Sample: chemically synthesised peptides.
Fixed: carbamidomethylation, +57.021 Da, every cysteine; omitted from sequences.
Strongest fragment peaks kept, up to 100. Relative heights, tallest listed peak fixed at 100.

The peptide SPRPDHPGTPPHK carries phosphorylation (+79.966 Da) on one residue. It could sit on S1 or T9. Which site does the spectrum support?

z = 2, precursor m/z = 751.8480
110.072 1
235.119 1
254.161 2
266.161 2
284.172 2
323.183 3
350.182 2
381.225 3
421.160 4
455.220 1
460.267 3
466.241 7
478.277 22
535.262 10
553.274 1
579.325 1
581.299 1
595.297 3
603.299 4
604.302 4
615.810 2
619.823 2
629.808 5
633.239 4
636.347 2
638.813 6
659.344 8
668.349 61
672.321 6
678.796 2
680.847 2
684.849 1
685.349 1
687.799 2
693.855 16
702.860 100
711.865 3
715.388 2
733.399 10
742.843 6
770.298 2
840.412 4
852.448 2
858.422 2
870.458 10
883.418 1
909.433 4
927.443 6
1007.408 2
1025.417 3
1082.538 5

Position of the modification: S1. Written out: S(+79.97)PRPDHPGTPPHK. Take y12++ at 668.349, y7 at 733.399 and y8 at 870.458: this evidence fits S1 and not T9.

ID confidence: 0.99
Ions assigned: y2 (284.172) | y3 (381.225) | y4 (478.277) | y5 (579.325) | y6 (636.347) | y7 (733.399) | y8 (870.458) | y10 (1082.538) | y11++ (619.823) | y12++ (668.349) | b3 (421.160) | b5 (633.239) | b6 (770.298) | b9 (1025.417) | b12++ (678.796) | y2-H2O (266.161) | y4-H2O (460.267) | y7-H2O (715.388) | y8-H2O (852.448) | y12-H2O++ (659.344) | b3-H3PO4 (323.183) | b5-H3PO4 (535.262) | b6-H3PO4 (672.321) | b9-H3PO4 (927.443) | b9-H2O (1007.408) | b12-H3PO4++ (629.808) | parent-H3PO4++ (702.860) | parent-H2O++ (742.843) | internal HP (235.119) | internal PR (254.161) | internal PRPD (466.241) | internal PRPDH (603.299) | Imm-H (110.072)